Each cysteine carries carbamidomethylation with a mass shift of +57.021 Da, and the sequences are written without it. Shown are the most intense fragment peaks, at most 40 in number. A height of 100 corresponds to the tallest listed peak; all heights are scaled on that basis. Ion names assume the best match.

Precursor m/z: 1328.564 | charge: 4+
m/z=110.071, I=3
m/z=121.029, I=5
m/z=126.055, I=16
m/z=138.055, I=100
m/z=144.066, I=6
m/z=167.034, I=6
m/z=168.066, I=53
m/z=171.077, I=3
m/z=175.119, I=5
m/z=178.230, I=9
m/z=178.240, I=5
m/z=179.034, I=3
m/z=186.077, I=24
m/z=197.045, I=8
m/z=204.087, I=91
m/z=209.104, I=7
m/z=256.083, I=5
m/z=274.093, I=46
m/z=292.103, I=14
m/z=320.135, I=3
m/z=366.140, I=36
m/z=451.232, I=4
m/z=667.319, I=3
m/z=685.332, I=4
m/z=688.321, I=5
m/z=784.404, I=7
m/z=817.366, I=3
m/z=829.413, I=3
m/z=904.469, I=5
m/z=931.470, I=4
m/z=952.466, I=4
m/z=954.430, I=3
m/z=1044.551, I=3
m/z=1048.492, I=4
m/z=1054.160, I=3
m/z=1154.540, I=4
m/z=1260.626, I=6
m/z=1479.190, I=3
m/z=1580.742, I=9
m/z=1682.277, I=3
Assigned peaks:
- y1, 175.119
- y6, 688.321
- y7, 817.366
- y8, 954.430
- y10, 1154.540
- b2, 209.104
- b4, 451.232
- b6, 685.332
- b7, 784.404
- b8, 931.470
- b9, 1044.551
- b11, 1260.626
- b3-H2O, 320.135
- b6-H2O, 667.319
- oxonium HexNAc fragment, 138.055
- oxonium HexNAc fragment, 144.066
- oxonium HexNAc-2H2O, 168.066
- oxonium HexNAc-H2O, 186.077
- oxonium HexNAc, 204.087
- oxonium HexHexNAc, 366.140
- Y1^3+, 1054.160
- Y0^2+, 1479.190
- Y1^2+, 1580.742
- Y2^2+, 1682.277
- imm H, 110.071
Candidate: HAELSFVFLTDGVTGNDSLHESAHSMR plus an N-glycan near 2353 Da; its composition is open, taking the precursor as the M+1 isotope peak - strong, 90%
Measured neutral mass: 5310.227 Da

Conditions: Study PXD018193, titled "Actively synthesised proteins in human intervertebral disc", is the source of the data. The sample under study is from Homo sapiens. Proteins were proteolysed with trypsin. The measurements used Orbitrap Fusion Lumos as the mass spectrometer and HCD for fragmentation.